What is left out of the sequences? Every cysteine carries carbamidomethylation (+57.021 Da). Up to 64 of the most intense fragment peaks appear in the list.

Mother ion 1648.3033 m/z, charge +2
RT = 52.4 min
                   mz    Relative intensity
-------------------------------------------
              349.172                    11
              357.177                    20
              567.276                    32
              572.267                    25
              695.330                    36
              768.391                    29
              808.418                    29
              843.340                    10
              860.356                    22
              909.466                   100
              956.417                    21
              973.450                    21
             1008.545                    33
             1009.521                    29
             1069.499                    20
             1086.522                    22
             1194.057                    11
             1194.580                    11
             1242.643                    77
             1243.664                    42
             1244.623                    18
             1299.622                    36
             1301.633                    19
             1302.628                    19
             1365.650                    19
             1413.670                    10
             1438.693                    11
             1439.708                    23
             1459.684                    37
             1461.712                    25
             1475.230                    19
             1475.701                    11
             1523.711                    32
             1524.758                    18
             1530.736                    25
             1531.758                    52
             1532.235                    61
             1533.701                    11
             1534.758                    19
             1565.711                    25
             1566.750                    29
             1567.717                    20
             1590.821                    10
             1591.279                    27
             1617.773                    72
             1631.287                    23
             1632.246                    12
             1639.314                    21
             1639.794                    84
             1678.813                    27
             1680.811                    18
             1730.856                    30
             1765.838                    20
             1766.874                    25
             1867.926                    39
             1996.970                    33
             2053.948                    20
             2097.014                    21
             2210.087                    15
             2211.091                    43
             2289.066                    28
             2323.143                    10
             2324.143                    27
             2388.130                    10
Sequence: DIQNTQCLLNVEHLSAGCPHVTLQFADSK (prob. 99%)
PTMs: only the fixed ones | Calculated monoisotopic mass: 3294.5761 Da | Precursor error: +4.8 ppm | Explained intensity: 61%
Peak annotations:
* 909.466 = y8
* 1639.794 = prec-NH3²⁺
* 1242.643 = y11
* 1617.773 = y15
* 1867.926 = y17
* 1459.684 = y13
* 695.330 = y6
* 1299.622 = b11
* 1996.970 = y18
* 1008.545 = y9
* 567.276 = y5
* 1730.856 = y16
* 1566.750 = b28-NH3²⁺
* 808.418 = y7
* 2324.143 = y21 iso1
* 1678.813 = b14
* 1530.736 = y14
* 572.267 = b5
* 1565.711 = b13
* 1461.712 = y26-NH3²⁺
* 860.356 = b7
* 1086.522 = b9
* 1639.314 = prec-H2O²⁺
* 956.417 = b8-NH3
* 973.450 = b8
* 1069.499 = b9-NH3
* 357.177 = b3
* 1765.838 = b15
* 2053.948 = b18
* 2210.087 = y20
* 1194.057 = b21²⁺
* 349.172 = y3
* 1438.693 = b25²⁺
* 2323.143 = y21
* 843.340 = b7-NH3

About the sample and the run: The origin of the sample is Homo sapiens. Sample details: strain: HEK293T; material: cells; treatment: paclitaxel (mitotic arrest); time: mitosis; medium: DMEM with 10% fetal bovine serum; extract: anti-FLAG immunoprecipitation, in-gel digest. The protein sample was treated with trypsin for digestion. These are HCD spectra acquired on Q Exactive HF.